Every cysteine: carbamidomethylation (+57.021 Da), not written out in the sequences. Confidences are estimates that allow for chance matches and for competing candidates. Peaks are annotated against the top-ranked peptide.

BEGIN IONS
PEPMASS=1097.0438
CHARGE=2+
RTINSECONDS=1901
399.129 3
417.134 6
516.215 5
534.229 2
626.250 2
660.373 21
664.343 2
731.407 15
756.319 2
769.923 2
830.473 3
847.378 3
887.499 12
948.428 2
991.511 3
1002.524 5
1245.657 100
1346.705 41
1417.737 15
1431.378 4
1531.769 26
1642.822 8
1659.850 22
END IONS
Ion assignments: {"516.215": "b5-H2O", "534.229": "b5", "660.373": "y6", "731.407": "y7", "830.473": "y8", "847.378": "b8", "887.499": "y9", "948.428": "b9", "1245.657": "y12", "1346.705": "y13", "1417.737": "y14", "1531.769": "y15", "1642.822": "y16-NH3", "1659.850": "y16"}
Leading candidate: DMSTVQNATPFNGVAPSTTVR
Est. probability: 90%
Calculated mass: 2192.0532 Da
Error: +9.1 ppm
Explained intensity: 91%
Backbone bonds with an ion: 9 of 20
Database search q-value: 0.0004
Residues the ladder does not order: D1-V5, P10-N12, P16-R21

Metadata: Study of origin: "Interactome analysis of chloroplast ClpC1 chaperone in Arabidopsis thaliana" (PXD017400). The sample under study is from Arabidopsis thaliana. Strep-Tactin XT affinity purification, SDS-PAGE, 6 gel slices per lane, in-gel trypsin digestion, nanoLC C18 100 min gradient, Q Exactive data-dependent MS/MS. Conditions of this sample: material: rosette leaf, StrepTactin affinity eluate. Protease for the digest: trypsin. The instrument used was Q Exactive.